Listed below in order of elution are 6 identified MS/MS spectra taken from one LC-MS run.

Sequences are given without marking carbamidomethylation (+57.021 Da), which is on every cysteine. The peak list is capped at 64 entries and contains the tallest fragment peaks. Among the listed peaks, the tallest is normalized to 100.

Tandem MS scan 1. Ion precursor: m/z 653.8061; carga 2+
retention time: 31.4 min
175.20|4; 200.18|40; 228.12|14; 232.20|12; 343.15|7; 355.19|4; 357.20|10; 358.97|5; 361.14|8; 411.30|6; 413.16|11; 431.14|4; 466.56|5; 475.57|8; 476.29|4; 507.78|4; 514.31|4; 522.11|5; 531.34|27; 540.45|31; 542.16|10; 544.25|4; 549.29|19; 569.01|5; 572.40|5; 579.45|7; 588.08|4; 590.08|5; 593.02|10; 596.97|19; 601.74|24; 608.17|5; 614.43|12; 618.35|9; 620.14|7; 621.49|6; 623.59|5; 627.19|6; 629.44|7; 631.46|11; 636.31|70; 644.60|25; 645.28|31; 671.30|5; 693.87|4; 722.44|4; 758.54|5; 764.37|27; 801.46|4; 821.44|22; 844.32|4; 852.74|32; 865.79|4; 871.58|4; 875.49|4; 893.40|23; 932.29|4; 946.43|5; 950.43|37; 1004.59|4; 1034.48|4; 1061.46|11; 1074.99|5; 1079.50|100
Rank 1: NIETSELCGGAR - fairly high, 85%; alternatively other - very low, 15%
Modified residues: only the fixed ones | Precursor error: -0.5 ppm | Explained intensity: 40% | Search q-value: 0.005 | From protein: Dynamin-1-like protein (LOC110089196, A0A6J0V4F2) | Observed mass: 1305.598 Da | Residues whose order the peaks leave open: T4-G10
Interpreted peaks:
175.20,y(1)
200.18,a(2)
228.12,b(2)
343.15,y(4)-17
357.20,b(3)
531.34,y(10)-18(2+)
540.45,y(10)(2+)
596.97,y(11)(2+)
645.28,prec-18(2+)
950.43,y(9)
1061.46,b(10)
1079.50,y(10)

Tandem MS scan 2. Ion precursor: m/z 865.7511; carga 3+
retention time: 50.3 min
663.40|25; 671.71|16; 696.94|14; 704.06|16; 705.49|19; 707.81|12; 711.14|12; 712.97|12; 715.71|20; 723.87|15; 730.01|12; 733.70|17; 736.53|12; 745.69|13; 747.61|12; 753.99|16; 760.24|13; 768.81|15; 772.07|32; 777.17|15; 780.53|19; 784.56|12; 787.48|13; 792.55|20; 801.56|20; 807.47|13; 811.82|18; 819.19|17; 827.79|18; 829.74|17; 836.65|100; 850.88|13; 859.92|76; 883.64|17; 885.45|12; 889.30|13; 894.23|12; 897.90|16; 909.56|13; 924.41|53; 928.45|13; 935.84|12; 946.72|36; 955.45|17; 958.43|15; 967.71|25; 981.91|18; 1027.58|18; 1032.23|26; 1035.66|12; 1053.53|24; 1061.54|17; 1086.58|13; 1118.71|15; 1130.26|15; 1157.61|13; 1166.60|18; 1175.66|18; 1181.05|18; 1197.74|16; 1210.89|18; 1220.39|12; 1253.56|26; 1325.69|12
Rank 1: AFTGREFDELSPAAQRDACLNAR - high, 99%
Modified residues: only the fixed ones | Precursor error: +0.7 ppm | Explained intensity: 39% | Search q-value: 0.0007 | From protein: Calcium-transporting ATPase (ATP2A2, A0ABM5F2E0) | Observed mass: 2594.231 Da | Residues whose order the peaks leave open: A1-R5, L10-S11, P12-R16, C19-L20, A22-R23
Interpreted peaks:
772.07,y(14)(2+)
819.19,y(7)
836.65,y(15)(2+)
859.92,prec-18(3+)
894.23,y(16)(2+)
924.41,b(8)
946.72,b(17)(2+)
967.71,y(17)(2+)
981.91,b(18)(2+)
1032.23,y(18)(2+)
1053.53,b(9)
1118.71,b(20)(2+)
1175.66,b(21)(2+)
1253.56,b(11)

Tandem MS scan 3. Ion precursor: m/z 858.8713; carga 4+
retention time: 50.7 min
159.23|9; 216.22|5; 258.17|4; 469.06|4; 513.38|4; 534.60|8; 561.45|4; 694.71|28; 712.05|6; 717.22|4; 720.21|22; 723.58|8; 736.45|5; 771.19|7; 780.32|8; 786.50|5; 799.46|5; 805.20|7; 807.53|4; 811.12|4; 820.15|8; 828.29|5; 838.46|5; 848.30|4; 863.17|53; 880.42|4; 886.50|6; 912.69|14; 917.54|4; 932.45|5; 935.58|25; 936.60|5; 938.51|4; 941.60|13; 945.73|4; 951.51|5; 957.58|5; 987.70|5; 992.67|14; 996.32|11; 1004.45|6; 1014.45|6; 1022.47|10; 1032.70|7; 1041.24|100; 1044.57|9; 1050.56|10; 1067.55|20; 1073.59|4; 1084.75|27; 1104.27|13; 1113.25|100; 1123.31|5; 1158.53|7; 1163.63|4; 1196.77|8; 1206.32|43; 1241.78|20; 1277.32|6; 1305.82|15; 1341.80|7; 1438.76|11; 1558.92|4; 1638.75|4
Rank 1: SQCCSSLGAAWGSPCVPCERDPICSKGYSR - fairly high, 90%
Modified residues: only the fixed ones | Precursor error: -0.4 ppm | Explained intensity: 64% | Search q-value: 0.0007 | From protein: Fibrillin-1 isoform X1 (FBN1, A0ABM5EYF8) | Observed mass: 3431.456 Da | Residues whose order the peaks leave open: S1-Q2, C3-L7, V16-D21, P22-R30
Interpreted peaks:
159.23,imm. W
216.22,b(2)
694.71,y(17)(3+)
828.29,y(21)(3+)
863.17,y(14)(2+) or b(8)-17
880.42,b(8)
912.69,y(15)(2+)
951.51,b(9)
992.67,y(16)(2+)
1004.45,b(10)-18
1022.47,b(10)
1041.24,y(17)(2+)
1050.56,y(9)-17
1067.55,y(9)
1084.75,y(18)(2+)
1104.27,y(19)-18(2+)
1113.25,y(19)(2+)
1206.32,y(20)(2+)
1241.78,y(21)(2+)
1277.32,y(22)(2+)
1305.82,y(23)(2+)

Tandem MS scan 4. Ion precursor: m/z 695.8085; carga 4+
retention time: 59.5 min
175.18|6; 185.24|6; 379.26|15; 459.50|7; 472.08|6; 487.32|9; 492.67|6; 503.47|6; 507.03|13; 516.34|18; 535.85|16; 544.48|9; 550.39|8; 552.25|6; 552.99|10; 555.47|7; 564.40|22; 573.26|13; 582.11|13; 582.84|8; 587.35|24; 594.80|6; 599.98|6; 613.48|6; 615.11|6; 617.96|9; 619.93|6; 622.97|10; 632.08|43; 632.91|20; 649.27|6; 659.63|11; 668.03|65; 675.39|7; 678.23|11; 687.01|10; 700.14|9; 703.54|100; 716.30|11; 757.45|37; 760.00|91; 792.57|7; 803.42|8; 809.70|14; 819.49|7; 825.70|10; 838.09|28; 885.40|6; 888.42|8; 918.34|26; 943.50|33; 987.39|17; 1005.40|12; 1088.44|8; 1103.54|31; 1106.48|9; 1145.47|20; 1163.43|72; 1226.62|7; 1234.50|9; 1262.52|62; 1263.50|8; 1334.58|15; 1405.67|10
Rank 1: AMFHGGDSDSTGVIAACCWGLAHGFR - high, 99%
Modified residues: only the fixed ones | Precursor error: -0.2 ppm | Explained intensity: 76% | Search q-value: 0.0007 | From protein: ADP-ribosylhydrolase ARH1-like isoform X1 (LOC110078575, A0A6J0TQX5) | Observed mass: 2779.205 Da | Residues whose order the peaks leave open: A1-H4, G5-D7, A16-C17, G20-L21, G24-F25
Interpreted peaks:
175.18,y(1)
185.24,b(2)-18
379.26,y(3)
487.32,b(4)
503.47,b(10)(2+)
507.03,y(13)(3+)
516.34,y(4)
552.25,y(9)(2+)
573.26,a(6) or b(12)-18(2+)
582.11,b(12)(2+)
587.35,y(5)
622.97,b(13)-18(2+)
632.08,b(13)(2+)
668.03,y(11)(2+)
703.54,y(12)(2+)
716.30,b(7)
757.45,y(7)
760.00,y(13)(2+)
803.42,b(8)
809.70,y(14)(2+)
838.09,y(15)(2+)
888.42,y(16)(2+)
918.34,b(9)
943.50,y(8)
987.39,b(10)-18
1005.40,b(10)
1088.44,b(11)-18 or b(21)-18(2+)
1103.54,y(9)
1106.48,b(11)
1145.47,b(12)-18
1163.43,b(12)
1262.52,b(13)
1334.58,y(11)
1405.67,y(12)

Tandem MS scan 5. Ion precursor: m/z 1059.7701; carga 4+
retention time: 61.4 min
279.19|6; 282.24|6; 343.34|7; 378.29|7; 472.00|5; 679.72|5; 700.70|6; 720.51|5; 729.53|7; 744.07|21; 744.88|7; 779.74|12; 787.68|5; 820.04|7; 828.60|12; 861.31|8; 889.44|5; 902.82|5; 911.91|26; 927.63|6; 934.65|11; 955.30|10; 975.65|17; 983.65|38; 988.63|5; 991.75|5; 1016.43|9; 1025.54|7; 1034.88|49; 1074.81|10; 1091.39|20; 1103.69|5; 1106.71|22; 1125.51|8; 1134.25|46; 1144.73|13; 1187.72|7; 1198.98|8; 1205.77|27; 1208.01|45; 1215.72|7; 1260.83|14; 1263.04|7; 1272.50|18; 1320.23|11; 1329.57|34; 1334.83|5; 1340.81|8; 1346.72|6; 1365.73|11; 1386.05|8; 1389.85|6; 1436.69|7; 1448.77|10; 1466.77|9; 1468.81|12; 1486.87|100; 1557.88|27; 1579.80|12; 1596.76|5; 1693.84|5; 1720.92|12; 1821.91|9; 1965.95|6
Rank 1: MFVVDKVDGDVCTLNEFSITGSTYAPEGEVFKNDKPVK - high, 99%
Modified residues: only the fixed ones | Precursor error: +1.7 ppm | Explained intensity: 75% | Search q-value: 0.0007 | From protein: Calcium-transporting ATPase (ATP2A1, A0ABM5GSL3) | Observed mass: 4235.051 Da | Residues whose order the peaks leave open: M1-F2, V4-D5, V7-D8, E16-F17, S18-T20, G28-E29, N33-K35, P36-K38
Interpreted peaks:
279.19,b(2)
343.34,y(3)
378.29,b(3)
700.70,y(6)
720.51,b(6)
744.07,y(13)(2+)
779.74,y(14)(2+)
828.60,y(7)
861.31,y(15)(2+)
911.91,b(16)(2+) or y(16)(2+)
934.65,b(8)
955.30,y(17)(2+)
975.65,y(8)
983.65,y(18)(2+)
991.75,b(9)
1074.81,y(9)
1106.71,b(10)
1134.25,y(21)(2+)
1187.72,b(11)-18
1205.77,b(11)
1208.01,y(22)(2+) or b(22)(2+)
1215.72,y(33)(3+)
1260.83,y(11)
1272.50,y(23)(2+)
1320.23,y(24)-18(2+) or y(36)(3+)
1329.57,y(24)(2+)
1365.73,b(12)
1386.05,y(25)(2+)
1389.85,y(12)
1448.77,b(13)-18
1466.77,b(13)
1468.81,y(13)-18
1486.87,y(13)
1557.88,y(14)
1579.80,b(14)
1693.84,b(15)
1720.92,y(15)
1821.91,y(16)
1965.95,y(18)

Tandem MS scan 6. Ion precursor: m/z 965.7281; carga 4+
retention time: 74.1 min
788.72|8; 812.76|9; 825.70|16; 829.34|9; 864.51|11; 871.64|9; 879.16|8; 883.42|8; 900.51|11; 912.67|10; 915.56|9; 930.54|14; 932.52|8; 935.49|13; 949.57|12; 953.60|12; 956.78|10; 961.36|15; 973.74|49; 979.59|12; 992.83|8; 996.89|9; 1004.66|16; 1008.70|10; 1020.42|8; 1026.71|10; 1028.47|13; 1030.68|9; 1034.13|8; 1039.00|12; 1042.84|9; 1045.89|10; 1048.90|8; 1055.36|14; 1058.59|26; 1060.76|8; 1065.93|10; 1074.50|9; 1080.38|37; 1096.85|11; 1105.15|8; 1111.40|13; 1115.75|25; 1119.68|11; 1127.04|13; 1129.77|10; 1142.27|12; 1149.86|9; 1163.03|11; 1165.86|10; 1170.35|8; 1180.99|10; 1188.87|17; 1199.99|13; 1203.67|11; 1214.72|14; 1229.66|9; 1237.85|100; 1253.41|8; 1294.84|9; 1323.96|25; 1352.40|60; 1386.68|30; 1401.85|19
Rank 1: EVRVEESTQVGGDPFANVFGDFLGRESLGSFGSITR - fairly high, 90%
Modified residues: none | Precursor error: +0.5 ppm | Explained intensity: 43% | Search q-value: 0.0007 | From protein: Filamin-C isoform X1 (FLNC, A0ABM5GLI9) | Observed mass: 3858.883 Da | Residues whose order the peaks leave open: E1-S7, G12-D13, P14-F15, N17-V18, F19-R36
Interpreted peaks:
829.34,b(7)
930.54,b(8)
973.74,y(18)(2+)
1058.59,b(9)
1080.38,y(20)(2+)
1115.75,y(21)(2+)
1214.72,b(11)
1237.85,y(23)(2+)
1323.96,y(25)(2+)
1352.40,y(26)(2+)
1386.68,b(13)
1401.85,y(27)(2+)

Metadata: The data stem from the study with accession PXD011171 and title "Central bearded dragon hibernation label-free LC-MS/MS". Sample: Pogona vitticeps. Digested with trypsin. Data acquired on Orbitrap Fusion Lumos. Fragment tolerance: 0.5 m/z.